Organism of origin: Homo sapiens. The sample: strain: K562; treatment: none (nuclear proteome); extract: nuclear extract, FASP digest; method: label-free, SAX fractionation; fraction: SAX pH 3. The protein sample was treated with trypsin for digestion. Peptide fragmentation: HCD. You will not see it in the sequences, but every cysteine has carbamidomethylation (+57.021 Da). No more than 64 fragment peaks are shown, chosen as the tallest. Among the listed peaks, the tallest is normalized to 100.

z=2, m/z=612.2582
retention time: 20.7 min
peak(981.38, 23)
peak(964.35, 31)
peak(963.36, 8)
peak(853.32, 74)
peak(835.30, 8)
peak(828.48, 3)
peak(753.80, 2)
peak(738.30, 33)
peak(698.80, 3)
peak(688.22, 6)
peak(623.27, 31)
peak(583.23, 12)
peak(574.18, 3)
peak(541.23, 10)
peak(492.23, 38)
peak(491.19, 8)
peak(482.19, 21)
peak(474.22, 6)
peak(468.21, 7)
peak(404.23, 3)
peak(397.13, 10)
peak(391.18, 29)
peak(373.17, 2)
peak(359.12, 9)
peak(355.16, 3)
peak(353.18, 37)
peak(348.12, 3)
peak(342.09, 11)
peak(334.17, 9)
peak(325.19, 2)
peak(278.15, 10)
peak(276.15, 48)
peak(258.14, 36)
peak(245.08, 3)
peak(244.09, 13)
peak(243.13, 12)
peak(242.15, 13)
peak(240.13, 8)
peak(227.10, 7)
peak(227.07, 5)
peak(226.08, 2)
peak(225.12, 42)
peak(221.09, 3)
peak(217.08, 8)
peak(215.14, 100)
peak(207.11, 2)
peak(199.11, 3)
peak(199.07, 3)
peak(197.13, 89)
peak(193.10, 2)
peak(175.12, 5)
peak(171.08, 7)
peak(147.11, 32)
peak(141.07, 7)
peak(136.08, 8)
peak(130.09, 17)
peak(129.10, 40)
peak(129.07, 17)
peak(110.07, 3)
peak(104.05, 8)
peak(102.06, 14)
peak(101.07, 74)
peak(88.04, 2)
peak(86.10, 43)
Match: ELQN[+0.9840]DMTDEK [almost certain]
Calculated monoisotopic mass: 1222.5023 Da; Precursor mass error: -0.4 ppm; Order not fixed by the main ion series: E1-L2
Identified fragments: imm. L/I = 86.10, imm. D = 88.04, imm. Q = 101.07, a1 = 102.06, imm. M = 104.05, y1-H2O = 129.10, y1-NH3 = 130.09, y1 = 147.11, internal TD-H2O = 199.07, a2 = 215.14, internal TD = 217.08, b2-H2O = 225.12, internal DE-H2O = 227.07, internal LQ = 242.15, b2 = 243.13, internal QN[+0.9840] = 244.09, internal DE = 245.08, y2-H2O = 258.14, y2 = 276.15, internal DMT = 348.12, b3-H2O = 353.18, internal QN[+0.9840]D = 359.12, y3-H2O = 373.17, y3 = 391.18, b4-H2O = 468.21, y4-H2O = 474.22, y8-H2O 2+ = 482.19, y8 2+ = 491.19, y4 = 492.23, b5-H2O = 583.23, y5 = 623.27, y6 = 738.30, y7 = 853.32, y8-H2O = 963.36, y8-NH3 = 964.35, y8 = 981.38